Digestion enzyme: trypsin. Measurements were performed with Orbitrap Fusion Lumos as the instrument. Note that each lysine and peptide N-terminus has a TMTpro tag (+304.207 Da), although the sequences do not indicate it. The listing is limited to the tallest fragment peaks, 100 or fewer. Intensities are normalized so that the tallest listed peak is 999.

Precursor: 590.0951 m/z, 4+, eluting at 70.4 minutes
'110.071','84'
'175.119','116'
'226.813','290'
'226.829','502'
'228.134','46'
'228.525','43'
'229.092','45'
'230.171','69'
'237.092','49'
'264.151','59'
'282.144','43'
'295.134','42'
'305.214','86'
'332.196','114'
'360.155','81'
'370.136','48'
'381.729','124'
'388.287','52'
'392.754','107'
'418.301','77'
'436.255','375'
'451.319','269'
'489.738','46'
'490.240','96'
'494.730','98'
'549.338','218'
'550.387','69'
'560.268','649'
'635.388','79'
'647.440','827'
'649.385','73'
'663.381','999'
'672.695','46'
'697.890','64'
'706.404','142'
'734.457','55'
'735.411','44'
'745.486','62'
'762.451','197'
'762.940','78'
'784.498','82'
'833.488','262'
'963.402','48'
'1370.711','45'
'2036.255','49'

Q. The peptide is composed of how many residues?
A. Length: 16 residues.

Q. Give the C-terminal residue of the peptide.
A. Lysine [K].

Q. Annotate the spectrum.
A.
451.32: y1
550.39: y2
647.44: y3
784.50: y4
392.75: y4^2
649.39: y9^2
706.40: y10^2
762.94: y11^2
436.26: b1
549.34: b2
663.38: b3
762.45: b4
833.49: b5
697.89: y10-17^2
635.39: a3
734.46: a4
228.13: internal IN
229.09: internal NN
110.07: imm. H
305.21: cleaved tag

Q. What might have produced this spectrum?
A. MINVALNNGTLQHPVK
Conf.: very high, 99%
Alternative assignments: -

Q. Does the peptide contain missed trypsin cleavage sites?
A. No.

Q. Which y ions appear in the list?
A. y1, y2, y3, y4, y9, y10 and y11.